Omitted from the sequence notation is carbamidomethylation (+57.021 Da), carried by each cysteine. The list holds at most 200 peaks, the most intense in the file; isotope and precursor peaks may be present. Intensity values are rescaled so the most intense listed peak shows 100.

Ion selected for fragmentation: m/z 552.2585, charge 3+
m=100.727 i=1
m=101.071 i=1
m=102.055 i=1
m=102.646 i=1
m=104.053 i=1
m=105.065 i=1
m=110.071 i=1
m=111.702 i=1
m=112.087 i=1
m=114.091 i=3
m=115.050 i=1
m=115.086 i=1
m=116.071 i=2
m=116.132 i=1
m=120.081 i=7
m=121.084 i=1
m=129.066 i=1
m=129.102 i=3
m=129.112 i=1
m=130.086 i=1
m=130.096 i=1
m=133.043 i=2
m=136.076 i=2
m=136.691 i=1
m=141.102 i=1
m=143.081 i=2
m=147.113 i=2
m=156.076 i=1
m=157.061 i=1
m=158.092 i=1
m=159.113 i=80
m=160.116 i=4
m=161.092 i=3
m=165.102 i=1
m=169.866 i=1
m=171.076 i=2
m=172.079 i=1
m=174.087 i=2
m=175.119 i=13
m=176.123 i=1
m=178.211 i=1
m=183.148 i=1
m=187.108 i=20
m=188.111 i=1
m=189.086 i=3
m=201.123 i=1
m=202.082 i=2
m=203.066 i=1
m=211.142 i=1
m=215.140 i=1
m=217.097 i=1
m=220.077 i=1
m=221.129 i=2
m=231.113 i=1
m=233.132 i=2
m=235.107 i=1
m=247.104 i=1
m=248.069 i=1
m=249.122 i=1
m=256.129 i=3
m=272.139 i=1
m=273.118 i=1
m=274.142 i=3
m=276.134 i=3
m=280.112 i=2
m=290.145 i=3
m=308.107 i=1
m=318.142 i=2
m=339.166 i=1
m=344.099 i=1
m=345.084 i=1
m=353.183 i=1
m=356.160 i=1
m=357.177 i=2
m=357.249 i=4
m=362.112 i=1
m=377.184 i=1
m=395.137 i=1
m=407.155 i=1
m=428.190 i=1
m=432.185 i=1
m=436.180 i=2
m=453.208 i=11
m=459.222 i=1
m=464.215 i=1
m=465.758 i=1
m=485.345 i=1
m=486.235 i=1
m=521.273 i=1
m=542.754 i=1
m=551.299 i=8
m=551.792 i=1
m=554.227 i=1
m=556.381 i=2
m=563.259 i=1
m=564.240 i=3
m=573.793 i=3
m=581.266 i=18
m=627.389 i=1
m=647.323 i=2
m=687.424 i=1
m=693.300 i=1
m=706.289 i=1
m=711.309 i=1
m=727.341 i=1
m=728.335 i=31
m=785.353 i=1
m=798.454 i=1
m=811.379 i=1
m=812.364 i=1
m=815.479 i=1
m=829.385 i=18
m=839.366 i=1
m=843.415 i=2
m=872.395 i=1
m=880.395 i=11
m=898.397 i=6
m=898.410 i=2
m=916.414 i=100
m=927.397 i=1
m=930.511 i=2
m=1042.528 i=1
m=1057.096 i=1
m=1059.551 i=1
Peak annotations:
- y1, 147.113
- y3, 357.249
- y4, 485.345
- y5, 556.381
- y6, 687.424
- y7, 815.479
- y8, 930.511
- y8++, 465.758
- y9, 1059.551
- y10++, 573.793
- y11++, 647.323
- y12++, 727.341
- b2, 202.082
- b3, 362.112
- y1-H2O, 129.102
- y1-NH3, 130.086
- y7-NH3, 798.454
- y9-NH3, 1042.528
- y9-H2O++, 521.273
- b3-H2O, 344.099
- b3-NH3, 345.084
- a2, 174.087
- Imm-Q, 101.071
- Imm-E, 102.055
- Imm-M, 104.053
- Imm-F, 120.081
- Imm-C(cam), 133.043
- Imm-F isotope, 121.084
Top candidate: NSCFSEDQMAKPIK, probability 90%
Mods: only the fixed ones; Formula: C69H111N19O24S2; Mass error: +2.8 ppm; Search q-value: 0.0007; Neutral mass: 1653.754 Da; Order taken from the database: N1-S2, P12-I13

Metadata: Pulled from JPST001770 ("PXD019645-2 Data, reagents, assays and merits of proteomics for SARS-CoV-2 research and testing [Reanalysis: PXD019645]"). The protease used was trypsin. For these measurements the instrument was Orbitrap Fusion Lumos.